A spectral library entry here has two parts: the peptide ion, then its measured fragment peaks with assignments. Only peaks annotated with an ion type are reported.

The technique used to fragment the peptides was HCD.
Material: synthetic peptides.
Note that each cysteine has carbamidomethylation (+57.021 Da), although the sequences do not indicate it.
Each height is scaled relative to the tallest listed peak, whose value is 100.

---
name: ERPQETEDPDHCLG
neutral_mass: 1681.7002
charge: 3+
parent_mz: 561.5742
mz: [698.293, 747.800, 813.319, 349.650, 493.211, 555.571, 435.701, 426.696, 371.180, 640.305, 804.342, 407.163, 942.363, 362.175, 985.424, 700.284, 741.354, 870.394, 738.798, 286.151, 484.210, 622.293, 723.344, 511.261, 320.657, 245.077, 346.126, 522.208, 484.705]
RelativeIntensity: [100, 76, 62, 60, 58, 56, 41, 38, 36, 33, 32, 27, 26, 26, 25, 20, 20, 18, 18, 17, 16, 13, 13, 12, 11, 11, 11, 10, 10]
ann: ["y6", "b12^2", "y7", "y6^2", "b8^2", "precursor-H2O^3", "b7^2", "b7-H2O^2", "b6^2", "b5", "b13^2", "y7^2", "y8", "b6-H2O^2", "b8", "int PQETED", "b6", "b7", "b12-H2O^2", "b2", "b8-H2O^2", "b5-H2O", "b6-H2O", "b4", "b5^2", "int ED", "int TED", "y9^2", "b8-NH3^2"]
Certainty: confident

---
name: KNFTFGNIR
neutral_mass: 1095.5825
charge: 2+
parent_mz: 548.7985
mz: [968.496, 854.453, 707.384, 606.336, 540.287, 459.268, 226.119, 175.119, 243.146, 539.796, 951.470, 390.214, 372.203, 373.187, 120.081, 234.124, 262.118]
RelativeIntensity: [100, 81, 64, 48, 42, 26, 26, 16, 14, 11, 9, 9, 8, 8, 7, 6, 5]
ann: ["y8", "y7", "y6", "y5", "precursor-NH3^2", "y4", "b2-NH3", "y1", "b2", "precursor-H2O^2", "y8-NH3", "b3", "b3-H2O", "b3-NH3", "immonium F", "int NF-CO", "int NF"]
Certainty: confident

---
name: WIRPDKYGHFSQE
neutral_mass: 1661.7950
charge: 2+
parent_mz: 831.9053
mz: [823.398, 822.902, 758.379, 650.833, 668.352, 694.349, 995.457, 456.272, 1153.591, 704.308, 749.873, 1207.541, 577.298, 682.325, 796.445, 510.219, 749.378, 959.507, 647.277, 867.366, 1300.663, 1016.540, 276.119, 685.340, 363.149, 216.098]
RelativeIntensity: [100, 63, 56, 54, 25, 23, 17, 16, 15, 13, 12, 12, 12, 10, 8, 8, 8, 7, 7, 7, 6, 6, 6, 5, 4, 4]
ann: ["precursor-NH3^2", "precursor-H2O^2", "b12^2", "b10^2", "b5", "b11^2", "y8", "b3", "b9", "y6", "b12-NH3^2", "y10", "b9^2", "y11^2", "b6", "y4", "b12-H2O^2", "b7", "y5", "y7", "b10", "b8", "y2", "b11-H2O^2", "y3", "int SQ"]
Certainty: confident